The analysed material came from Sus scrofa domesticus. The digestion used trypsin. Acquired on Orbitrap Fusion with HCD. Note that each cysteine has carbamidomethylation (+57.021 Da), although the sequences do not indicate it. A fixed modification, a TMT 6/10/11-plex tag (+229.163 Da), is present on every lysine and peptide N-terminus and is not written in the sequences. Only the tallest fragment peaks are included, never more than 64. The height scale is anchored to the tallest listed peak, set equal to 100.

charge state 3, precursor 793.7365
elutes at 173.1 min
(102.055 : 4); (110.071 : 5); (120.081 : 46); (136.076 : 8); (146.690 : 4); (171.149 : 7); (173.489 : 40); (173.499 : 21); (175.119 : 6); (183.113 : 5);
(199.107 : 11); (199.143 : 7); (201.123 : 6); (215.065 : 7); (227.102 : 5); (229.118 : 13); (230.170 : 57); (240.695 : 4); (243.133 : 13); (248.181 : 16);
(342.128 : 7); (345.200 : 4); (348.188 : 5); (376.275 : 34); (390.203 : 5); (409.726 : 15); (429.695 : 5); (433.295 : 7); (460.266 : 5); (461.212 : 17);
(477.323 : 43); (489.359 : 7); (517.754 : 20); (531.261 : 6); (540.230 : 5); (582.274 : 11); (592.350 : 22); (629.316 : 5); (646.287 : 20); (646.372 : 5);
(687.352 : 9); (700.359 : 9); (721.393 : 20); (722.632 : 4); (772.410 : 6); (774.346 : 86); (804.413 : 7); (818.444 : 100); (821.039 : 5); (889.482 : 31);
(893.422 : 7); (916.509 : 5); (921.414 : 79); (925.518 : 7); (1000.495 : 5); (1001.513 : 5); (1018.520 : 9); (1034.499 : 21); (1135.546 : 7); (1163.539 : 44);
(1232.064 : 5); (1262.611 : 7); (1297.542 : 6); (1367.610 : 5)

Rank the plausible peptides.
EGDDQFLEVVEAPEDTK
Certainty: very strong

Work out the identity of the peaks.
102.055,imm(E)
120.081,imm(F)
171.149,VV-CO internal
199.107,PE-CO internal
199.143,VV internal
201.123,EV-CO internal
227.102,PE internal
229.118,EV internal
230.170,intact tag
243.133,LE internal
342.128,PED internal
376.275,y1
390.203,FLE internal
409.726,y5++
477.323,y2
531.261,b3
592.350,y3
646.287,b4
721.393,y4
774.346,b5
818.444,y5
889.482,y6
893.422,a6
921.414,b6
1018.520,y7
1034.499,b7
1135.546,a8
1163.539,b8
1262.611,b9

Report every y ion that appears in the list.
y1, y2, y3, y4, y5, y6 and y7.

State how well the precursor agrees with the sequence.
Error in ppm: -0.8 (calculated m/z 793.7371).

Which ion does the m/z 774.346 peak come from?
At m/z 774.346 the ion is b5, which denotes the first 5 residues (EGDDQ), charge 1+.

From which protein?
Alpha-1-B glycoprotein (A0A8D1N1G2), residues 156 to 172 (other genes whose proteins hold it: 3).